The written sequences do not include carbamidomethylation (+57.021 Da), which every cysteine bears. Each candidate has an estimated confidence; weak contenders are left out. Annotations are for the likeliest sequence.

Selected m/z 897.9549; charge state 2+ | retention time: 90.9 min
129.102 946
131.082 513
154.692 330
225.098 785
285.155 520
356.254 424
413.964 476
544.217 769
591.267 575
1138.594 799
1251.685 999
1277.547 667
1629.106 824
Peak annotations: y11+ 1251.69 | b2+ 225.10 | b5+ 544.22
Leading candidate: HSGDFPLGQNLHFGIR
Estimated probability: 60%

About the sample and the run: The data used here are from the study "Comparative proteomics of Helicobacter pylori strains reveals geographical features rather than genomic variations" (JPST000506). Recorded for this sample: organism: Helicobacter pylori. The peptides result from digestion with trypsin.